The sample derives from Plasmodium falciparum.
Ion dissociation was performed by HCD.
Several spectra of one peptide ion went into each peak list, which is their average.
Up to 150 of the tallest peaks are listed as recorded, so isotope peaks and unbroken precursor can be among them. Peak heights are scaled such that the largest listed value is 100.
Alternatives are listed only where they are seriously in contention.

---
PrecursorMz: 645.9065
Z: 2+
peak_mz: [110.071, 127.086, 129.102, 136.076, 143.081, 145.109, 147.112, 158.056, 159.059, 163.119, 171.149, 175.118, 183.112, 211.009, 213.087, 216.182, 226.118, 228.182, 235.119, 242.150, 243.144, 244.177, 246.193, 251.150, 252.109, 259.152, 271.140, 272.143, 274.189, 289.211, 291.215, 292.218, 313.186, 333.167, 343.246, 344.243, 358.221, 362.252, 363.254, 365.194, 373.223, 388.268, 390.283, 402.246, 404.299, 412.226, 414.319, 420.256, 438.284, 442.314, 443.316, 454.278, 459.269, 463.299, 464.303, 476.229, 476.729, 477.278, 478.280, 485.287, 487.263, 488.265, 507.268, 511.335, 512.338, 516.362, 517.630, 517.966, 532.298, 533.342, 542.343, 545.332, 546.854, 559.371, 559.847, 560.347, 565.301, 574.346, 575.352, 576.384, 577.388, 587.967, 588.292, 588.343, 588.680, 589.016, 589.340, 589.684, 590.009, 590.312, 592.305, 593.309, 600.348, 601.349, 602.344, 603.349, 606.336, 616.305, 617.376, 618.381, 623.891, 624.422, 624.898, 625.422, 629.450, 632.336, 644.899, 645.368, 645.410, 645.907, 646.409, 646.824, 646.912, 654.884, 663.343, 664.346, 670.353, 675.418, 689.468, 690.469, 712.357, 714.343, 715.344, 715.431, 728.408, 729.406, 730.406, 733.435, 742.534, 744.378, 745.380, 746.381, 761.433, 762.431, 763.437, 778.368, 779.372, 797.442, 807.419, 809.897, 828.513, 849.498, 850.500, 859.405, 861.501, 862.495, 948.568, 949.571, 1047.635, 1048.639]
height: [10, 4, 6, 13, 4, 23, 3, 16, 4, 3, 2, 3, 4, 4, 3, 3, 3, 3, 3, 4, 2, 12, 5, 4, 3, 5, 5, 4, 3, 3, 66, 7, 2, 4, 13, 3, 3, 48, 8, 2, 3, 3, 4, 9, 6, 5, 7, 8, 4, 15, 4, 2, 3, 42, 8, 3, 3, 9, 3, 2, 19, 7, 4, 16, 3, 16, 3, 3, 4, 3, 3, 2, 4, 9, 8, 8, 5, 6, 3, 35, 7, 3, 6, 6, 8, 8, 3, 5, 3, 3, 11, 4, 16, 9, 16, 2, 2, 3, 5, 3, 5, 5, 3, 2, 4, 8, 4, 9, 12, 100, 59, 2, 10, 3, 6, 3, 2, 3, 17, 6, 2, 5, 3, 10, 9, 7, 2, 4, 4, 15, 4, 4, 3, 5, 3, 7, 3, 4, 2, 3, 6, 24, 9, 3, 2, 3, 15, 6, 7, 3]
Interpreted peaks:
291.215 y1 +K[iTRAQ4plex]
362.252 y2 +A
463.299 y3 +T
576.384 y4 +I
689.468 y5 +I
849.498 y6 +C[Carbamidomethyl]
948.568 y7 +V
1047.635 y8 +V
244.177 b1 +[iTRAQ4plex]-V
343.246 b2 +V
442.314 b3 +V
602.344 b4 +C[Carbamidomethyl]
715.431 b5 +I
828.513 b6 +I
274.189 y1-17
344.243 y2-18
216.182 a1
414.319 a3
574.346 a4
645.907 precursor(2+)
145.109 whole tag
292.218 y1 iso1
363.254 y2 iso1
443.316 b3 iso1
464.303 y3 iso1
575.352 a4 iso1
577.388 y4 iso1
603.349 b4 iso1
646.409 precursor(2+) iso1
646.912 precursor(2+) iso2
690.469 y5 iso1
850.500 y6 iso1
949.571 y7 iso1
1048.639 y8 iso1
Proposed peptide: [iTRAQ4plex]-VVVC[Carbamidomethyl]IITAK[iTRAQ4plex]
Probability correct: 99%
Modified residues: an iTRAQ 4-plex tag on the N-terminus, carbamidomethylation on C4 and an iTRAQ 4-plex tag on K9
Matched intensity: 51%
Stretches of unproven order: none